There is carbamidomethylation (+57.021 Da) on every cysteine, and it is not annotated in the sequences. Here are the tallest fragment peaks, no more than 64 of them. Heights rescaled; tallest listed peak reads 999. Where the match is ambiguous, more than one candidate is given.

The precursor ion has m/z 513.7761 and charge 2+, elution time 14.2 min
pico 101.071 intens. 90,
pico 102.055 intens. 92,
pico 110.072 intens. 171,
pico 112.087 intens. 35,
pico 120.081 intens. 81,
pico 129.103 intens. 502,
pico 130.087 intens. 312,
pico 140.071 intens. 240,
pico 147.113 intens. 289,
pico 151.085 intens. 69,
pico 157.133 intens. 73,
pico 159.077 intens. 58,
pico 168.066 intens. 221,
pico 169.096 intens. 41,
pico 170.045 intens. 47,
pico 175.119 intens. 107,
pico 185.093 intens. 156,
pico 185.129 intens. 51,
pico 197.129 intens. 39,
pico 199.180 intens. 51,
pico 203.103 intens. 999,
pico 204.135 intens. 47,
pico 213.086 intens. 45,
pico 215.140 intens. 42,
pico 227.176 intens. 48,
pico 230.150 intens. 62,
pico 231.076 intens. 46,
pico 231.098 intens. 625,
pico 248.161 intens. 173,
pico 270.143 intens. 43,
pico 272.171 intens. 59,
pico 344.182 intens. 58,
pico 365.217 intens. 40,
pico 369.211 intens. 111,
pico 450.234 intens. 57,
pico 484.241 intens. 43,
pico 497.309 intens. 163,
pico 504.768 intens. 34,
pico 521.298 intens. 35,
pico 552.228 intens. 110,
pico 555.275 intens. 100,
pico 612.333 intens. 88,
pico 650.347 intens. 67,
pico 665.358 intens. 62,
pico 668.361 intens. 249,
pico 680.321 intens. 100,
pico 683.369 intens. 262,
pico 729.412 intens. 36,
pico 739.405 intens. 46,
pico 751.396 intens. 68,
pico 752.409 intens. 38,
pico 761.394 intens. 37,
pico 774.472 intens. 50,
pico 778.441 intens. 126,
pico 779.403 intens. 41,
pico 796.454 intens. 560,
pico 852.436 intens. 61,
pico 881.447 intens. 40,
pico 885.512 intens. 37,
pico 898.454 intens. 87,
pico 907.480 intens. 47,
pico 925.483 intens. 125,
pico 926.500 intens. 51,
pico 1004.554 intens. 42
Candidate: TELADKVTK plus a sodium ion in place of a proton (+21.982 Da), site not determined [probable, 90%]
From protein: Myosin-9 (Myh9, Q8VDD5); Location: 1269-1277; Organism: Mus musculus; Measured neutral mass: 1025.538 Da
Assigned peaks:
pico 101.071 intens. 90 = ?,
pico 102.055 intens. 92 = imm. E,
pico 110.072 intens. 171 = ?,
pico 112.087 intens. 35 = ?,
pico 120.081 intens. 81 = ?,
pico 129.103 intens. 502 = y1-H2O,
pico 130.087 intens. 312 = y1-NH3,
pico 140.071 intens. 240 = ?,
pico 147.113 intens. 289 = y1,
pico 151.085 intens. 69 = ?,
pico 157.133 intens. 73 = internal LA-CO,
pico 159.077 intens. 58 = ?,
pico 168.066 intens. 221 = ?,
pico 169.096 intens. 41 = ?,
pico 170.045 intens. 47 = ?,
pico 175.119 intens. 107 = ?,
pico 185.093 intens. 156 = ?,
pico 185.129 intens. 51 = internal LA,
pico 197.129 intens. 39 = ?,
pico 199.180 intens. 51 = ?,
pico 203.103 intens. 999 = a2,
pico 204.135 intens. 47 = ?,
pico 213.086 intens. 45 = b2-H2O,
pico 215.140 intens. 42 = ?,
pico 227.176 intens. 48 = ?,
pico 230.150 intens. 62 = y2-H2O,
pico 231.076 intens. 46 = ?,
pico 231.098 intens. 625 = b2,
pico 248.161 intens. 173 = y2,
pico 270.143 intens. 43 = ?,
pico 272.171 intens. 59 = ?,
pico 344.182 intens. 58 = b3,
pico 365.217 intens. 40 = ?,
pico 369.211 intens. 111 = ?,
pico 450.234 intens. 57 = internal LAD(+21.98)K,
pico 484.241 intens. 43 = ?,
pico 497.309 intens. 163 = ?,
pico 504.768 intens. 34 = p-H2O++,
pico 521.298 intens. 35 = ?,
pico 552.228 intens. 110 = b5,
pico 555.275 intens. 100 = ?,
pico 612.333 intens. 88 = y5,
pico 650.347 intens. 67 = ?,
pico 665.358 intens. 62 = y6-H2O,
pico 668.361 intens. 249 = ?,
pico 680.321 intens. 100 = b6,
pico 683.369 intens. 262 = y6,
pico 729.412 intens. 36 = ?,
pico 739.405 intens. 46 = ?,
pico 751.396 intens. 68 = ?,
pico 752.409 intens. 38 = ?,
pico 761.394 intens. 37 = ?,
pico 774.472 intens. 50 = ?,
pico 778.441 intens. 126 = y7-H2O,
pico 779.403 intens. 41 = ?,
pico 796.454 intens. 560 = y7,
pico 852.436 intens. 61 = ?,
pico 881.447 intens. 40 = ?,
pico 885.512 intens. 37 = ?,
pico 898.454 intens. 87 = ?,
pico 907.480 intens. 47 = y8-H2O,
pico 925.483 intens. 125 = ?,
pico 926.500 intens. 51 = ?,
pico 1004.554 intens. 42 = ?

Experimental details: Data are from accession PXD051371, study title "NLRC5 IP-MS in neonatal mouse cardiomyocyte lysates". Sample from Mus musculus. Cleavage enzyme: trypsin. These are HCD spectra acquired on Q Exactive HF.